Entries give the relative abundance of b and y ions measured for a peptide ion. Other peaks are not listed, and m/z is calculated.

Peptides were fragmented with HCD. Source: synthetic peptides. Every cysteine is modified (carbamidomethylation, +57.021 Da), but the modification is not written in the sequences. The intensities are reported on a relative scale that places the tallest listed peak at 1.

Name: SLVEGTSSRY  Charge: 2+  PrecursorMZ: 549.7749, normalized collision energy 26
182.081 <0.030> y1,
201.123 <0.700> b2,
300.192 <0.280> b3,
338.182 <0.010> y2,
400.183 <0.010> y7^2+,
425.214 <0.040> y3,
429.234 <0.100> b4,
449.717 <0.270> y8^2+,
459.238 <0.020> b9^2+,
486.256 <0.010> b5,
506.259 <0.020> y9^2+,
512.246 <0.110> y4,
587.304 <0.020> b6,
613.294 <0.130> y5,
670.315 <0.810> y6,
799.358 <1.000> y7,
898.427 <0.600> y8,
917.469 <0.030> b9

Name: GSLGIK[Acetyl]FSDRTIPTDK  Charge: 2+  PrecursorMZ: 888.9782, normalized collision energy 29
147.113 <0.100> y1,
258.145 <0.020> b3,
262.140 <0.170> y2,
315.166 <0.150> b4,
363.187 <0.020> y3,
428.250 <0.020> b5,
460.240 <1.000> y4,
573.324 <0.030> y5,
675.357 <0.050> y11^2+,
731.899 <0.040> y12^2+,
760.409 <0.110> y13^2+,
816.951 <0.020> y14^2+,
830.473 <0.090> y7,
947.483 <0.020> b9,
1032.532 <0.100> y9,
1179.600 <0.170> y10,
1204.632 <0.070> b11,
1317.716 <0.520> b12,
1349.706 <0.170> y11,
1630.844 <0.050> b15

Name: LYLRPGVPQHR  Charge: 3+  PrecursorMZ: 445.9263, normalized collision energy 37
175.119 <0.750> y1,
269.148 <0.240> y4^2+,
277.155 <0.170> b2,
312.178 <0.230> y2,
318.682 <0.010> y5^2+,
390.239 <0.010> b3,
395.720 <0.100> y7^2+,
440.236 <0.300> y3,
473.770 <0.100> y8^2+,
530.312 <0.730> y9^2+,
537.289 <0.890> y4,
546.340 <0.140> b4,
611.844 <1.000> y10^2+,
636.358 <0.030> y5,
643.393 <0.020> b5,
693.379 <0.070> y6,
700.414 <0.310> b6,
790.432 <0.790> y7,
799.482 <0.080> b7

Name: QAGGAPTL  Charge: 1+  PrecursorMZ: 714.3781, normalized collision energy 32
200.103 <0.100> b2,
233.150 <0.120> y2,
257.124 <0.140> b3,
314.146 <0.130> b4,
330.202 <1.000> y3,
385.183 <0.340> b5,
401.239 <0.070> y4,
515.282 <0.030> y6